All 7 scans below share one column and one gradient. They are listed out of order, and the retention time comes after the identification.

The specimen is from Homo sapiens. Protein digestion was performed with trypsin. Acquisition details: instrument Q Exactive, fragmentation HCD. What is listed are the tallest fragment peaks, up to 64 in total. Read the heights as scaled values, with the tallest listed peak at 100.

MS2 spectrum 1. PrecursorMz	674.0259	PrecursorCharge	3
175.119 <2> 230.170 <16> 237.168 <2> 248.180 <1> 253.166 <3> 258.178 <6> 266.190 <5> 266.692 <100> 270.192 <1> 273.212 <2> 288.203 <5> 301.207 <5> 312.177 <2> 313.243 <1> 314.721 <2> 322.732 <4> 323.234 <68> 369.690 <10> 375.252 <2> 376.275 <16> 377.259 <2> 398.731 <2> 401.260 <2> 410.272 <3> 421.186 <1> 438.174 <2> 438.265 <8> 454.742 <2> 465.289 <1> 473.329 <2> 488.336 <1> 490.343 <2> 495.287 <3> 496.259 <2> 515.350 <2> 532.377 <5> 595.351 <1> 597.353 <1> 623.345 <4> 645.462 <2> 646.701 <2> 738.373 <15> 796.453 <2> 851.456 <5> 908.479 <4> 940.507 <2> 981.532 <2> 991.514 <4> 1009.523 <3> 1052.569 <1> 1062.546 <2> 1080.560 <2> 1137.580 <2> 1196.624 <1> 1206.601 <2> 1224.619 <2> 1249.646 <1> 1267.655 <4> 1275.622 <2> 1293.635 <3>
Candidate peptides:
  (tmt)-AHGQDLGTAGSC(triox)LRK(tmt) (highly likely)
Peak labels:
cleaved tag 230.170
y2-NH3++ 258.178
y2++ 266.692
int LR 270.192
a1+ 273.212
b1+ 301.207
b4++ 312.177
y3-NH3++ 314.721
y3++ 323.234
b5++ 369.690
y1+ 376.275
y4++ 398.731
a2+ 410.272
int C(triox)LR 421.186
int HGQD 438.174
b2+ 438.265
b7++ 454.742
b3+ 495.287
b8-H2O++ 496.259
y2-NH3+ 515.350
y2+ 532.377
a4+ 595.351
b4+ 623.345
y3+ 645.462
b5+ 738.373
y4+ 796.453
b6+ 851.456
b7+ 908.479
y6+ 940.507
a8+ 981.532
b8-H2O+ 991.514
b8+ 1009.523
a9+ 1052.569
b9-H2O+ 1062.546
b9+ 1080.560
b10+ 1137.580
a11+ 1196.624
b11-H2O+ 1206.601
b11+ 1224.619
Retention time: 98.6 min

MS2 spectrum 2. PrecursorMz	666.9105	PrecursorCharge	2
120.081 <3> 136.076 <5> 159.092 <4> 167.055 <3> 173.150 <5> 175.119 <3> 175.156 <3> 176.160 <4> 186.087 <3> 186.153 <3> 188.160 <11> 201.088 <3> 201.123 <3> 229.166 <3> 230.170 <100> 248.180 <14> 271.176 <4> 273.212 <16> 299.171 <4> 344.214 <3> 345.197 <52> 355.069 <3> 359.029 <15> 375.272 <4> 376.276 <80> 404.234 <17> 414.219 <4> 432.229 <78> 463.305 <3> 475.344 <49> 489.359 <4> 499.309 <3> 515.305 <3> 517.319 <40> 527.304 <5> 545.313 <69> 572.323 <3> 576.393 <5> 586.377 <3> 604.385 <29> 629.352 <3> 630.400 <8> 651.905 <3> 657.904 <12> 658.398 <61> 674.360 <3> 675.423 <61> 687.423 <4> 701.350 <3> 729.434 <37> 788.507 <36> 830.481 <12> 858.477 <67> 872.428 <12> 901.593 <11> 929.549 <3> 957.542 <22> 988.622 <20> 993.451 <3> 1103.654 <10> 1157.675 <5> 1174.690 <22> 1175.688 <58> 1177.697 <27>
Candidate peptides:
  (tmt)-DSIIAEVK(tmt) (almost certain)
Peak labels:
int AE 201.088
int SI 201.123
cleaved tag 230.170
b1+ 345.197
y1+ 376.276
a2+ 404.234
b2-H2O+ 414.219
b2+ 432.229
y2+ 475.344
a3+ 517.319
b3-H2O+ 527.304
b3+ 545.313
y3-H2O+ 586.377
y3+ 604.385
a4+ 630.400
parent-H2O++ 657.904
b4+ 658.398
y4+ 675.423
b5+ 729.434
y5+ 788.507
a6+ 830.481
b6+ 858.477
y6+ 901.593
a7+ 929.549
b7+ 957.542
y7+ 988.622
Retention time: 140.8 min

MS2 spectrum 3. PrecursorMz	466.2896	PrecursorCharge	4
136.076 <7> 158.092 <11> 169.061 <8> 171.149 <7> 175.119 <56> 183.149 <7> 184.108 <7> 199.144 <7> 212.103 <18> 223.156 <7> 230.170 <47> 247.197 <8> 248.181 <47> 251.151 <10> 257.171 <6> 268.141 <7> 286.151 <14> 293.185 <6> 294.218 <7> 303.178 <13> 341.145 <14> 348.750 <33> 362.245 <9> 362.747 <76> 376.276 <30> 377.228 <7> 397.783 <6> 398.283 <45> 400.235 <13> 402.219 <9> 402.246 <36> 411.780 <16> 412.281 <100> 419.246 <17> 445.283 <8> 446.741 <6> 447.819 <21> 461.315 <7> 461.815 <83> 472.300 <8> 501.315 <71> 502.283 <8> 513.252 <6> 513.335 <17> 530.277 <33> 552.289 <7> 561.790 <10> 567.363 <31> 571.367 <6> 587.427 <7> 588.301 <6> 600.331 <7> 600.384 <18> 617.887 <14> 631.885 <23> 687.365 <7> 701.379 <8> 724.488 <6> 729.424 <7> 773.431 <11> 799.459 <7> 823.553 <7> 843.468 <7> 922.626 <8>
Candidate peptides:
  (tmt)-K(tmt)HVVPNEVVVQR (almost certain)
Peak labels:
y1-NH3+ 158.092
int VV-CO 171.149
y1+ 175.119
int PN-CO 184.108
int VV 199.144
int PN 212.103
cleaved tag 230.170
y2-NH3+ 286.151
b1++ 294.218
y2+ 303.178
int PNE 341.145
b2++ 362.747
y3+ 402.246
b3++ 412.281
b4++ 461.815
y4+ 501.315
b6++ 567.363
b1+ 587.427
y5+ 600.384
b7++ 631.885
b2+ 724.488
y6+ 729.424
b3+ 823.553
y7+ 843.468
b4+ 922.626
Retention time: 96.3 min

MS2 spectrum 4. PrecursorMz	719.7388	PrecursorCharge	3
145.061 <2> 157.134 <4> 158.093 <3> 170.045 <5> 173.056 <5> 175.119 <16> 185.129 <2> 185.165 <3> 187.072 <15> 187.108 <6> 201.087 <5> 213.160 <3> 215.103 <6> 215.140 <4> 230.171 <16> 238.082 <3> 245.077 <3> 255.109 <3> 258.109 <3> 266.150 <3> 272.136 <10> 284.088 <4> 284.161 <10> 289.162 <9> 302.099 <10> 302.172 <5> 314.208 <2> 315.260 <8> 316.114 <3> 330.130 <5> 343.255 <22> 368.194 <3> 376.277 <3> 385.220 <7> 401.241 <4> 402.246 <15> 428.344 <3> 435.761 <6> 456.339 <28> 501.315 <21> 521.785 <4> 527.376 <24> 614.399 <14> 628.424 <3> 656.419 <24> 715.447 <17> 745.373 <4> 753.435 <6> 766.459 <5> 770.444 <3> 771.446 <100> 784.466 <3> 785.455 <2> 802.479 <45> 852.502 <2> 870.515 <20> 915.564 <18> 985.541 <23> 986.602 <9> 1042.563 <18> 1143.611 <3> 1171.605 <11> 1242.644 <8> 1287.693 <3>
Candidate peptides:
  (tmt)-IIAEDVDGEALSTLVLNR (almost certain)
Peak labels:
int DG-CO 145.061
int IA-CO 157.134
y1-NH3+ 158.093
int DG 173.056
y1+ 175.119
int IA 185.129
int LV-CO 185.165
int GE 187.072
int DV-CO 187.108
int AE 201.087
int LV 213.160
int DV 215.103
int TL 215.140
cleaved tag 230.171
int ED 245.077
int GEA 258.109
y2-NH3+ 272.136
int DGE-H2O 284.088
int LST-H2O 284.161
y2+ 289.162
int DGE 302.099
int LST 302.172
int TLV 314.208
a1+ 315.260
int AED 316.114
int DVD 330.130
b1+ 343.255
y3-NH3+ 385.220
int STLV 401.241
y3+ 402.246
a2+ 428.344
b2+ 456.339
y4+ 501.315
b3+ 527.376
y5+ 614.399
a4+ 628.424
b4+ 656.419
y6+ 715.447
b5-H2O+ 753.435
b5+ 771.446
y7-H2O+ 784.466
y7-NH3+ 785.455
y7+ 802.479
b6-H2O+ 852.502
b6+ 870.515
y8+ 915.564
b7+ 985.541
y9+ 986.602
b8+ 1042.563
a9+ 1143.611
b9+ 1171.605
b10+ 1242.644
y12+ 1287.693
Retention time: 172.7 min

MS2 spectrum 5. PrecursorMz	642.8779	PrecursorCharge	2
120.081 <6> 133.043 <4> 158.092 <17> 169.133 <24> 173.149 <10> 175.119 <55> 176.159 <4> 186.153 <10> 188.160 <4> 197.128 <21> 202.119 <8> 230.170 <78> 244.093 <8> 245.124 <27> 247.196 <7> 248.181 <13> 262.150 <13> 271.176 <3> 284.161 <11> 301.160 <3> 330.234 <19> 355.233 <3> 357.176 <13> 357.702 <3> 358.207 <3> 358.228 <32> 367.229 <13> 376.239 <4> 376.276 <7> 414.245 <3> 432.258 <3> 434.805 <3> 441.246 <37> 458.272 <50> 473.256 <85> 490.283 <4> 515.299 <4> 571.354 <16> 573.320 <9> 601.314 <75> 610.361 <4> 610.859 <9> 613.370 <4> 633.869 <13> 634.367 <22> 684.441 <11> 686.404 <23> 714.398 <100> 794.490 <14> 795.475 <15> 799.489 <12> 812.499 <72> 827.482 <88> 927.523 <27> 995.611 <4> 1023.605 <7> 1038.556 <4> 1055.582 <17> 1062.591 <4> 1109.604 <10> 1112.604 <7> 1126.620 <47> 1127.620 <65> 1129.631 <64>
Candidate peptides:
  (tmt)-QDQLLPVSR (almost certain)
Peak labels:
y1-NH3+ 158.092
int PV-CO 169.133
y1+ 175.119
int PV 197.128
cleaved tag 230.170
int DQ 244.093
y2-NH3+ 245.124
y2+ 262.150
int PVS 284.161
a1+ 330.234
int QLL 355.233
int DQL 357.176
b1+ 358.228
y4-NH3+ 441.246
y4+ 458.272
b2+ 473.256
y5+ 571.354
a3+ 573.320
b3+ 601.314
parent-H2O++ 633.869
parent-NH3++ 634.367
y6+ 684.441
a4+ 686.404
b4+ 714.398
y7-H2O+ 794.490
y7-NH3+ 795.475
a5+ 799.489
y7+ 812.499
b5+ 827.482
y8+ 927.523
a7+ 995.611
b7+ 1023.605
Retention time: 124.2 min

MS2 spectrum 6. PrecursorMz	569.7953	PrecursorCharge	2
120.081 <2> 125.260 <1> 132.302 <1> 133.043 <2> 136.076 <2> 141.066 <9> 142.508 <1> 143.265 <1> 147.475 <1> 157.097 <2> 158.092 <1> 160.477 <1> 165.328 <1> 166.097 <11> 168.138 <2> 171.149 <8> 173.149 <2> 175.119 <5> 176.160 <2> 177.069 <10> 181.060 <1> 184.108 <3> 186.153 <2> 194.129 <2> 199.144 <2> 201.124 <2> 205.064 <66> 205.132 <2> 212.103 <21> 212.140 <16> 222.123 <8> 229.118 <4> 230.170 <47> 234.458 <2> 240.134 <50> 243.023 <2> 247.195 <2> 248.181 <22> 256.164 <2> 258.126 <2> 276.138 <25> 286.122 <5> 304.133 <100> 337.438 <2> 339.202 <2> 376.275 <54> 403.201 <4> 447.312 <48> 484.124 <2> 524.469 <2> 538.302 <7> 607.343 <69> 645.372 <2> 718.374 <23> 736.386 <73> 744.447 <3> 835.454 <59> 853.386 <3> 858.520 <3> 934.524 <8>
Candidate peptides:
  M(ox)GVVEC(cam)AK(tmt) (almost certain)
Peak labels:
imm. C(cam) 133.043
b2-CH4SO+ 141.066
int GV 157.097
int VV-CO 171.149
a2+ 177.069
int VV 199.144
int VE-CO 201.124
b2+ 205.064
int VE 229.118
cleaved tag 230.170
b3-CH4SO+ 240.134
int GVV 256.164
a3+ 276.138
b3-H2O+ 286.122
b3+ 304.133
b4-CH4SO+ 339.202
y1+ 376.275
b4+ 403.201
y2+ 447.312
y3+ 607.343
y4-H2O+ 718.374
y4+ 736.386
y5+ 835.454
y6+ 934.524
Retention time: 85.0 min

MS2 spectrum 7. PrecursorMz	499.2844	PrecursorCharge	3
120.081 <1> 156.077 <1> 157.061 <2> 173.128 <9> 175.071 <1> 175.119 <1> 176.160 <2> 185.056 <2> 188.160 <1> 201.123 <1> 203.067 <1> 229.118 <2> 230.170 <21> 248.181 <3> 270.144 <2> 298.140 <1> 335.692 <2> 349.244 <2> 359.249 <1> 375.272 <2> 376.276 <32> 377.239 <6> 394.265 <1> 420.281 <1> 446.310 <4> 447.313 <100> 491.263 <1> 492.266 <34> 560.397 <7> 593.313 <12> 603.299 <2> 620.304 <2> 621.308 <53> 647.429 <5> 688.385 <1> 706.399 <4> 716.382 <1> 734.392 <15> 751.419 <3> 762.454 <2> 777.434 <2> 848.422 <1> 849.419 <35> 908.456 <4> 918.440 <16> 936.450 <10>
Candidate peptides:
  (tmt)-FDELDSIAK(tmt) (almost certain)
Peak labels:
imm. F 120.081
int SI-CO 173.128
int DS-CO 175.071
int DS-H2O 185.056
int SI 201.123
int DS 203.067
int LD 229.118
cleaved tag 230.170
a1+ 349.244
y1-NH3+ 359.249
y1+ 376.276
b1+ 377.239
y2+ 447.313
b2+ 492.266
y3+ 560.397
a3+ 593.313
b3-H2O+ 603.299
b3+ 621.308
y4+ 647.429
a4+ 706.399
b4-H2O+ 716.382
b4+ 734.392
y5+ 762.454
b5+ 849.419
a6+ 908.456
b6-H2O+ 918.440
b6+ 936.450
Retention time: 157.4 min